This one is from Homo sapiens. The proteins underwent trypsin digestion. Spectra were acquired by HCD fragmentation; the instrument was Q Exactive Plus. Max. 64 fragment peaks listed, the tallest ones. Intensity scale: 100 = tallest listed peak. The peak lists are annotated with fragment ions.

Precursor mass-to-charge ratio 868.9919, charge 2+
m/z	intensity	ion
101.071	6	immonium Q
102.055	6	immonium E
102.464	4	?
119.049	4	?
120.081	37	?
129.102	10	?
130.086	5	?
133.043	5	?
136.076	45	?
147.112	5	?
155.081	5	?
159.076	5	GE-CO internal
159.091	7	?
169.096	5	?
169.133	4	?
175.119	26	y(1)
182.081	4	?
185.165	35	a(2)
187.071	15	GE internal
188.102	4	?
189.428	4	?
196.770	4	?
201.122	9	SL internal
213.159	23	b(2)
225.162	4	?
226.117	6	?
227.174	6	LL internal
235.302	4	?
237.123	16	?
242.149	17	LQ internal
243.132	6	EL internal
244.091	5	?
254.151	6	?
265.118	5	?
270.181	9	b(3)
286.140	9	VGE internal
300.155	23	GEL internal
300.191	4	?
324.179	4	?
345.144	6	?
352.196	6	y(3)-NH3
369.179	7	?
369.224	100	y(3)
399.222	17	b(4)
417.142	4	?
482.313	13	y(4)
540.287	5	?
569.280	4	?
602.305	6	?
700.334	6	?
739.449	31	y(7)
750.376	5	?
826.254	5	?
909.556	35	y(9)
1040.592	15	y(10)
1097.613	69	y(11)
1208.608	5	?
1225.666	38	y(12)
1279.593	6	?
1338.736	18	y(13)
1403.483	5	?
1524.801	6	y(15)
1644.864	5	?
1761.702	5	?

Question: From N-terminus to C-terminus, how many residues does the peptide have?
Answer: It has 17 residues.

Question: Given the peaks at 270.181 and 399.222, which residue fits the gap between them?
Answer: The residue mass of glutamate (E) is 129.043, which matches the gap of 129.041.

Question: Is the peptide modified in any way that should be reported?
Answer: No, there is none to report.

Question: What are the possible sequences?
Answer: LVGELQGMGLGSLLPPR
Match probability: 99%

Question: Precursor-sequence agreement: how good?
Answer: The error is +2.2 ppm relative to the theoretical m/z of 868.9900.

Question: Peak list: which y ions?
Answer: y1, y3, y4, y7, y9, y10, y11, y12, y13 and y15.

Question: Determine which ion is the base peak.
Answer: Identity of m/z 369.224: y(3) - the last 3 residues (PPR), charge 1+.

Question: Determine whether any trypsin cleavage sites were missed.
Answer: No site was missed.